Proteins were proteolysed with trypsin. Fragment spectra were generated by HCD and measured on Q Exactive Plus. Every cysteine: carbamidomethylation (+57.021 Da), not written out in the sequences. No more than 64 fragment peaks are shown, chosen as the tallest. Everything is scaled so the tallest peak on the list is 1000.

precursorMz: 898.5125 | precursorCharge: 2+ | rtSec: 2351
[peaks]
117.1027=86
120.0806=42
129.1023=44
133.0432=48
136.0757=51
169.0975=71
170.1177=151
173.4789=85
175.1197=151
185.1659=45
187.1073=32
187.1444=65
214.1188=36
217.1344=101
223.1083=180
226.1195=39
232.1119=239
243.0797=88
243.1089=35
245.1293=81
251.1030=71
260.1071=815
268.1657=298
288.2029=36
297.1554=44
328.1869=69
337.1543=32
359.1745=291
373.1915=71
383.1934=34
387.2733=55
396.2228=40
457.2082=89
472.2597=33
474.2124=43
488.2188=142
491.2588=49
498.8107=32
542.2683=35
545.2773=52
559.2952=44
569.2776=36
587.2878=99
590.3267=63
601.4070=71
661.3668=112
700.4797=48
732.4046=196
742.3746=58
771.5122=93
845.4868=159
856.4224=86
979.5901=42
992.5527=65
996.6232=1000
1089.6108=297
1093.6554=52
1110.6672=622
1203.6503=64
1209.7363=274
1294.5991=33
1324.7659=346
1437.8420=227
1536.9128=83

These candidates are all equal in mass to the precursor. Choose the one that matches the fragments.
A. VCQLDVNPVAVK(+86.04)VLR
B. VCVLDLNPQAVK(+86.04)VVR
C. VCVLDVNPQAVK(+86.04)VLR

Answer C: VCVLDVNPQAVK(+86.04)VLR. Matching b and y ions: 8 for A, 9 for B and 17 for C.

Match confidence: 0.90
Fragment matches: 133.0432 [imm C(cam)], 175.1197 [y1], 214.1188 [internal-VN], 226.1195 [internal-PQ], 232.1119 [a2], 260.1071 [b2], 288.2029 [y2], 297.1554 [internal-PQA], 328.1869 [internal-VLD], 359.1745 [b3], 373.1915 [internal-CVL], 387.2733 [y3], 396.2228 [internal-PQAV], 472.2597 [b4], 488.2188 [internal-CVLD], 498.8107 [y8²⁺], 559.2952 [a5], 569.2776 [b5-H2O], 587.2878 [b5], 601.4070 [y4], 700.4797 [y5], 771.5122 [y6], 979.5901 [y8-NH3], 996.6232 [y8], 1110.6672 [y9], 1209.7363 [y10], 1324.7659 [y11], 1437.8420 [y12], 1536.9128 [y13]